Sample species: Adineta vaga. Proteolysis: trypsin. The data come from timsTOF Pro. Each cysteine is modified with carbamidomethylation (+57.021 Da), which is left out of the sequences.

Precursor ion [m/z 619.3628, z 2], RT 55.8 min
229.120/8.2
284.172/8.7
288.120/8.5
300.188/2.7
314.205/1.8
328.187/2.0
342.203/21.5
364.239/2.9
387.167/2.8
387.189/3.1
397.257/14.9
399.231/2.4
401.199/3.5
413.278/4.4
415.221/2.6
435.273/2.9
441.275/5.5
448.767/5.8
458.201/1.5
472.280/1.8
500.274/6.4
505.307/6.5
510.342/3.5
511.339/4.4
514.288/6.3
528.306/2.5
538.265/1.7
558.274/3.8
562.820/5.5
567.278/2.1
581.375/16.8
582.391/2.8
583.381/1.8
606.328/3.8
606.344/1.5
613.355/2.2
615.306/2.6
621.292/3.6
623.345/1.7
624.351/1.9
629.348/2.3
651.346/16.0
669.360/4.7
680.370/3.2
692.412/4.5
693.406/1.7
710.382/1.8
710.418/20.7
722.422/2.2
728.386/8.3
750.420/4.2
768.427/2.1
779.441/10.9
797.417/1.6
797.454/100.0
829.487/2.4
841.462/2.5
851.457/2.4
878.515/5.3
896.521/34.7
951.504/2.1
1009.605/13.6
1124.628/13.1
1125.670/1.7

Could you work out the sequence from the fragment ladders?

Precursor record: m/z 619.3628 | charge 2+ | neutral mass 1236.711 Da.

y series | from C-terminus | start H2O + H+ (19.018):
y2 284.172: +265.154 = a gap, perhaps H + K
y3 397.257: +113.085 = L/I
y4 510.342: +113.085 = L/I
y5 581.375: +71.033 = A
y6 710.418: +129.043 = E
y7 797.454: +87.036 = S
y8 896.521: +99.067 = V
y9 1009.605: +113.084 = L/I
y10 1124.628: +115.023 = D
The whole peptide (MH+) lies 113.09 above the last y ion, matching L/I

b series, read from the N-terminus, starting from a proton (1.007):
b2 229.120: +228.113 = a gap, perhaps D + L/I, or E + V, or M + P
b3 342.203: +113.083 = L/I
b4 441.275: +99.072 = V
b5 528.306: +87.031 = S
b7 728.386: +200.080 = a gap, perhaps A + E
b8 841.462: +113.076 = L/I
Subtract the last b ion from the whole peptide (MH+, less water): 378.25 = a gap of unknown composition

The steps fix LDLVSEALL<gap 265.154>, where a mass stands for residues that they leave open. L = Leu or Ile.

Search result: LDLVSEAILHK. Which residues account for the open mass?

Gap 265.154 -> HK (265.154)
Peptide mass: 1236.708 Da (calculated).

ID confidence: high
Ion assignments: 229.12: b2; 284.17: y2; 288.12: internal SEA; 314.21: a3; 328.19: internal DLV; 342.20: b3; 387.19: internal VSEA; 397.26: y3; 399.23: y7++; 413.28: a4; 415.22: internal DLVS; 435.27: internal AILH; 441.28: b4; 448.77: y8++; 505.31: y9++; 510.34: y4; 528.31: b5; 562.82: y10++; 581.38: y5; 692.41: y6-H2O; 710.38: b7-H2O; 710.42: y6; 728.39: b7; 779.44: y7-H2O; 797.45: y7; 841.46: b8; 878.52: y8-H2O; 896.52: y8; 1009.61: y9; 1124.63: y10